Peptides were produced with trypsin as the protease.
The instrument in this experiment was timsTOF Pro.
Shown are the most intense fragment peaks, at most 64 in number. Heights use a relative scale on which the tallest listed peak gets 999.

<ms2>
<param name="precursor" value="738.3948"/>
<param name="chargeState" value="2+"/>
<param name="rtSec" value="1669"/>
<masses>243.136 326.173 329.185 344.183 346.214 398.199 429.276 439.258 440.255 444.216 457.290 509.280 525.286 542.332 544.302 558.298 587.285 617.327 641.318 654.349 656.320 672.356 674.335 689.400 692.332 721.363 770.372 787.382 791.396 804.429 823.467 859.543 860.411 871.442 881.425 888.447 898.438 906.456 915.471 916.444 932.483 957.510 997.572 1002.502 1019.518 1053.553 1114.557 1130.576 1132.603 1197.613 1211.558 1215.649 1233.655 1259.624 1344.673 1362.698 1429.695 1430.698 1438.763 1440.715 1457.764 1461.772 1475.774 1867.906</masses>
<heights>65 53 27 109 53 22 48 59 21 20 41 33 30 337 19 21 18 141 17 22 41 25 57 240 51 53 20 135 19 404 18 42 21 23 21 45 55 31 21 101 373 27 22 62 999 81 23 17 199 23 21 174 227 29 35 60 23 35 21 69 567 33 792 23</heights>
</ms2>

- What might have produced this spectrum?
  LETLSQDFPVQAK (almost certain)

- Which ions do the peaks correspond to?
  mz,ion
243.136,b(2)
326.173,b(3)-H2O
329.185,y(3)-NH3
344.183,b(3)
346.214,y(3)
439.258,b(4)-H2O
542.332,y(5)
544.302,b(5)
558.298,y(10)-NH3 2+
617.327,y(11) 2+
654.349,b(6)-H2O
672.356,b(6)
689.400,y(6)
770.372,b(7)-NH3
787.382,b(7)
804.429,y(7)
915.471,y(8)-NH3
916.444,b(8)-H2O
932.483,y(8)
1002.502,y(9)-NH3
1019.518,y(9)
1130.576,b(10)
1132.603,y(10)
1215.649,y(11)-H2O
1233.655,y(11)
1344.673,y(12)-H2O
1362.698,y(12)
1475.774,parent

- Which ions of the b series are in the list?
  b2, b3, b5, b6, b7 and b10.

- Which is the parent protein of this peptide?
  UDP-glucose:glycoprotein glucosyltransferase (L914_17161, W2MIB0), residues 362 to 374 (not unique: other genes encoding it, 3).

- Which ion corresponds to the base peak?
  m/z 1019.518 represents y(9), namely the last 9 residues (SQDFPVQAK), charge 1+.